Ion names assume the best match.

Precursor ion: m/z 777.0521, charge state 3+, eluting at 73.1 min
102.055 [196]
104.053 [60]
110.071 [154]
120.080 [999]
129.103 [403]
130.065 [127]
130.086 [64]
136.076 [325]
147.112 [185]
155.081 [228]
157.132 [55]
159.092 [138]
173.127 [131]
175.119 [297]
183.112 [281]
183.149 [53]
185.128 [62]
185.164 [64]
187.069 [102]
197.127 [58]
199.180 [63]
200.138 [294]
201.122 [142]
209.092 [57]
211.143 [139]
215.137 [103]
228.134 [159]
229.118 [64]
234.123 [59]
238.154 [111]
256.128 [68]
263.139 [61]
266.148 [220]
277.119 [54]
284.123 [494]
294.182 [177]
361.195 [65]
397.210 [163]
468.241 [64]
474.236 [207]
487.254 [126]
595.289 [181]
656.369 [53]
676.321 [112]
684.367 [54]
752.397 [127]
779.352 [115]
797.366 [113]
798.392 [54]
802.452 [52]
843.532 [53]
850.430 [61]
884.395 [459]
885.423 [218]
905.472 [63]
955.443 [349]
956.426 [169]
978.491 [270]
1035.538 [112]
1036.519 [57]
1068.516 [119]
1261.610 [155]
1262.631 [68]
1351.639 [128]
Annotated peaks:
a1 102.055
Imm-F 120.080
int(PG) 155.081
int(LA-CO) 157.132
Imm-W 159.092
y1 175.119
int(PL-CO) 183.149
int(LA) 185.128
int(GE) 187.069
b2-H2O 209.092
int(PL) 211.143
int(PPA) 266.148
int(FE) 277.119
int(EPG) 284.123
y2 361.195
int(PGELA) 468.241
b5-H2O 474.236
int(PLFE) 487.254
y4 595.289
y11++ 676.321
b7-H2O 684.367
y5-H2O 779.352
y5 797.366
y6 884.395
y7 955.443
b9 978.491
y8 1068.516
b12 1261.610
y11 1351.639
Candidate: EPPPAPLFEPGELASW[+15.9949]SFWR
Certainty: tentative, 40%
Measured neutral mass: 2328.134 Da

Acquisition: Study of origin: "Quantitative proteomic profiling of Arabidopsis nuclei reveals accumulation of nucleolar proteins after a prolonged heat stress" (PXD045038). The sample analysed here came from Arabidopsis thaliana. Enzymatic digestion was performed using trypsin. Recorded on Q Exactive Plus.